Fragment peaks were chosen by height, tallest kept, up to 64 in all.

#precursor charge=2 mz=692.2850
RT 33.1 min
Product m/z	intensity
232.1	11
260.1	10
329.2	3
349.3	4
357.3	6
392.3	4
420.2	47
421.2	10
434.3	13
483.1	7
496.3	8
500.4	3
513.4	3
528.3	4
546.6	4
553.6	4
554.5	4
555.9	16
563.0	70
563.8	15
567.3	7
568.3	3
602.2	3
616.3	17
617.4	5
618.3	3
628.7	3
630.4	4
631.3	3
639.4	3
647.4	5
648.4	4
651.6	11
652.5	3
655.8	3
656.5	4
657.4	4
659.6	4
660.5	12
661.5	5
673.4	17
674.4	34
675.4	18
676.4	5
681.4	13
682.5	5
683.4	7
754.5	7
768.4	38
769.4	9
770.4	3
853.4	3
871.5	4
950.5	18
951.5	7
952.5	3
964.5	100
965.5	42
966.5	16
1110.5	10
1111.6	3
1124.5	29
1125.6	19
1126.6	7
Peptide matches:
1. C[+57.0215]VC[+57.0215]PVSNAM[+15.9949]C[+71.0371]R - 0.75
2. something unlisted - 0.25
Peak annotations: a2 (232.1), b2 (260.1), y2 (349.3), a3 (392.3), b3 (420.2), b3 iso1 (421.2), y7++ (434.3), y3 (496.3), y9++ (563.0), y4 (567.3), y4 iso1 (568.3), b5 (616.3), b5 iso1 (617.4), y5 (681.4), y5 iso1 (682.5), prec-H2O++ (683.4), y6 (768.4), y6 iso1 (769.4), b8-NH3 (871.5), y8 (964.5), y8 iso1 (965.5), y9 (1124.5), y9 iso1 (1125.6)

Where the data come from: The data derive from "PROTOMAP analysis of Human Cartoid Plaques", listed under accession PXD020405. The biological material was derived from Homo sapiens. Sample conditions: material: carotid atherosclerotic plaque tissue; clinical group: carotid atherosclerosis; method: SDS-PAGE in-gel tryptic digest, label-free LC-MS/MS; fraction: gel band 9. Digestion protease: trypsin. Precursor fragmentation: CID. The fragment scans are low resolution (about ±0.5 m/z).